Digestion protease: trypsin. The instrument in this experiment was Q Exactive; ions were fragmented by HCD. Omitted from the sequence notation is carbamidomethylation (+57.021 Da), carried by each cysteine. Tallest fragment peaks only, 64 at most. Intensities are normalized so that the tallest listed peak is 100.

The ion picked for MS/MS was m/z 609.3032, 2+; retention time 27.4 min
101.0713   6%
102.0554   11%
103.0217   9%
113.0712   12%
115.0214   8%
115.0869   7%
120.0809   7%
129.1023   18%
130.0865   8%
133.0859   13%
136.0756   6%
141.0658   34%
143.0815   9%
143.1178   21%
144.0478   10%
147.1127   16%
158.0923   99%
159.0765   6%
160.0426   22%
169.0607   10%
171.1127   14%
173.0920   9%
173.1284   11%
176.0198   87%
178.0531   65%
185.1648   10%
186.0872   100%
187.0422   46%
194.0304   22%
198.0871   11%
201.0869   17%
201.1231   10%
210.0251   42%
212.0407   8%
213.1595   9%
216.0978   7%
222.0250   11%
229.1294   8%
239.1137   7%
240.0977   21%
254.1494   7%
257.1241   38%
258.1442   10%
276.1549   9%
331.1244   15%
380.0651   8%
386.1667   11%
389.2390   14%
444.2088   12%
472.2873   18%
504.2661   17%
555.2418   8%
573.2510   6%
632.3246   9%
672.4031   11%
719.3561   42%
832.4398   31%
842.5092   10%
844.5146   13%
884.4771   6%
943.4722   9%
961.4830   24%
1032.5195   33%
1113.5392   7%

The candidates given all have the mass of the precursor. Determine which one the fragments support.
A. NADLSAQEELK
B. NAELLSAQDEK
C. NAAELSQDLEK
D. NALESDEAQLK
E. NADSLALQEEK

Which one? C, NAAELSQDLEK. Looking at matched b and y ions, we get 4 for A, 4 for B, 12 for C, 3 for D and 4 for E.

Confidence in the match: 0.99
Fragment ions:
101.0713,imm(Q)
102.0554,imm(E)
115.0869,internal-AA-CO
129.1023,y1-H2O
130.0865,y1-NH3
143.0815,internal-AA
147.1127,y1
158.0923,a2
169.0607,b2-NH3
173.0920,internal-AE-CO
173.1284,internal-LS-CO
186.0872,b2
198.0871,internal-SQ-H2O
201.0869,internal-AE
201.1231,internal-LS
216.0978,internal-SQ
229.1294,a3
239.1137,b3-H2O
240.0977,b3-NH3
257.1241,b3
258.1442,y2-H2O
276.1549,y2
331.1244,internal-SQD
386.1667,b4
389.2390,y3
444.2088,internal-LSQD
504.2661,y4
632.3246,y5
719.3561,y6
832.4398,y7
943.4722,y8-H2O
961.4830,y8
1032.5195,y9